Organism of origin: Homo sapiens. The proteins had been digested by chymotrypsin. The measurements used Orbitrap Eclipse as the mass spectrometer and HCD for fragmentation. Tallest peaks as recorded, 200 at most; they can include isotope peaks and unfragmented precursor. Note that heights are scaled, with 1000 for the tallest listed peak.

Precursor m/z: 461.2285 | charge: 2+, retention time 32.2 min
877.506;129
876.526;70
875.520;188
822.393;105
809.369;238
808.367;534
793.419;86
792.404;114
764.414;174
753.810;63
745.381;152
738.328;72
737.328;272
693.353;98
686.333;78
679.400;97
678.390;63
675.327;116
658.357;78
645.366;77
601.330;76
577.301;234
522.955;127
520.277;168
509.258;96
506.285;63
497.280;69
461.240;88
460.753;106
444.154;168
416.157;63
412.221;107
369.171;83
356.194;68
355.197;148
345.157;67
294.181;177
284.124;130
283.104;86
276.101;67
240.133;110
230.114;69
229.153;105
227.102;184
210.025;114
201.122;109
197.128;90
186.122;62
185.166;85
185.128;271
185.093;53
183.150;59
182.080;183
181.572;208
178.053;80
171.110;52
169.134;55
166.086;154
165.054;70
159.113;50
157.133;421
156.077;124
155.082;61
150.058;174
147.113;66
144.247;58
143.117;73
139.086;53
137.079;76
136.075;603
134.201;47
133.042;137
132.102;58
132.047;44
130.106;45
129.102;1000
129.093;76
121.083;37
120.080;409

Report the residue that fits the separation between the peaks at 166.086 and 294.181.
They sit 128.095 apart, and that matches lysine (K) (residue mass 128.095).

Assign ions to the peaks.
y1 +F (166.086) | y2 +K (294.181) | y4 +PE (520.277) | y5 +G (577.301) | y6 +C[Carbamidomethyl] (737.328) | y6++ (369.171) | y7 +A (808.367) | b2 +IA (185.128) | b3 +C[Carbamidomethyl] (345.157) | a2 (157.133) | internal GPE (284.124) | internal PEK (355.197) | internal GPEK (412.221) | internal C[Carbamidomethyl]GPE (444.154) | imm(F) (120.080) | imm(C(cam)) (133.042) | imm(F) M+1 (121.083) | y6 M+1 (738.328) | y7 M+1 (809.369)

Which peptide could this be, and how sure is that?
IAC[Carbamidomethyl]GPEKF
Probability correct: 99%

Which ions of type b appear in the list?
b2 and b3.

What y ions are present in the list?
y1, y2, y4, y5, y6 and y7.

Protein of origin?
Serine/threonine-protein kinase DCLK1 (DCLK1, O15075), residues 256 to 263 (shared; other genes: 2).

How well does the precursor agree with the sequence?
Theoretical m/z = 461.2286, thus error = -0.2 ppm.